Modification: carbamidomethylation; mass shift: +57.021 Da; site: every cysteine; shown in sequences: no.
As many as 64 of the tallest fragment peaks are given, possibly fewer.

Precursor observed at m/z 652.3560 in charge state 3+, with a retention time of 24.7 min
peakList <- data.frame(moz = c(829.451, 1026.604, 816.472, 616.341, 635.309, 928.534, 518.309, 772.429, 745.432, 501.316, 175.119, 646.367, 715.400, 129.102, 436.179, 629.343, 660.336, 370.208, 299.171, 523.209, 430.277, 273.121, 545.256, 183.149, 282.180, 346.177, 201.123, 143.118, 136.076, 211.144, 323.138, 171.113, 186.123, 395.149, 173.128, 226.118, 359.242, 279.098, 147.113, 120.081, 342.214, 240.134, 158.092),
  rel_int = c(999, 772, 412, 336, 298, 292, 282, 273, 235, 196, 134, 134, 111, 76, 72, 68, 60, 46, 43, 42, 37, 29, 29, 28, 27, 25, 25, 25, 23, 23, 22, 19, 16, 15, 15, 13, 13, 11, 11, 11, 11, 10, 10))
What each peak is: 175.119 is y1 +R, 359.242 is y3 +LA, 430.277 is y4 +A, 501.316 is y5 +A, 616.341 is y6 +D, 772.429 is y8 +GV, 829.451 is y9 +G, 171.113 is b2 +AV, 299.171 is b3 +Q, 370.208 is b4 +A, 158.092 is y1-NH3, 342.214 is y3-NH3, 143.118 is a2, 173.128 is LS-CO internal, 201.123 is LS internal
Suggested sequence: AVQALSKEEAVGGVDAALAR
Posterior probability: 99%
Modified residues: none
Formula: C83H143N25O29
Calculated monoisotopic mass: 1954.0484 Da
Precursor mass error: -1.1 ppm
Bond coverage: 10 of 19
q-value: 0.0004
Protein match: MICOS complex subunit MIC60 (PPAR00522_LOCUS10287, A0A6U0VF67)
Likely co-fragmented peptide: KAM[+15.9949]EALNNKDFDGKPLAVQPFVR (4+), giving 518.309 is y4, 646.367 is y5, 660.336 is b6, 745.432 is y6, 816.472 is y7, 1026.604 is y9

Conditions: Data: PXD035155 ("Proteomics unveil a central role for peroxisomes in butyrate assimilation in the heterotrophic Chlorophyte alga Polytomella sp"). Biological source: Polytomella sp. SAG 198.80. Conditions of this sample: strain: SAG 198.80; material: cells; medium: HBP medium with butyrate (1 gC/L); time: exponential growth phase. Cleaved with trypsin. The peptides were measured on Q Exactive HF.